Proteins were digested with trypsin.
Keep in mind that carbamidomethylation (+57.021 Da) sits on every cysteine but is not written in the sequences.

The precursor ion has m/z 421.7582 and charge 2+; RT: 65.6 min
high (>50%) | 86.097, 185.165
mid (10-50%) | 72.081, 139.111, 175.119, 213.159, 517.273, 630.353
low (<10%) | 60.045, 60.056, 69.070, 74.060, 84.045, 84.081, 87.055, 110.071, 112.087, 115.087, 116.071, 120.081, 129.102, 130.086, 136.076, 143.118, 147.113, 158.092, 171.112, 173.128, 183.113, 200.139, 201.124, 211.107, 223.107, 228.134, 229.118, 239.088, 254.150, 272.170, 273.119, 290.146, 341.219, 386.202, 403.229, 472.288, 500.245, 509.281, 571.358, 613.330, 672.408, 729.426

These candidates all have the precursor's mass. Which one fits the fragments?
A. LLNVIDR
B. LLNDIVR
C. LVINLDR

Which one? C, LVINLDR. The b and y ions that match come to 5 for A, 3 for B and 7 for C.

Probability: 99%
Fragment matches:
- imm. V, 72.081
- imm. L/I, 86.097
- imm. N, 87.055
- imm. R-NH3, 112.087
- y1-NH3, 158.092
- y1, 175.119
- a2, 185.165
- int(IN-CO), 200.139
- int(LD-CO), 201.124
- b2, 213.159
- int(IN), 228.134
- int(LD), 229.118
- y2-NH3, 273.119
- y2, 290.146
- int(INL), 341.219
- y3-NH3, 386.202
- y3, 403.229
- y4-NH3, 500.245
- y4, 517.273
- y5-NH3, 613.330
- y5, 630.353
- y6, 729.426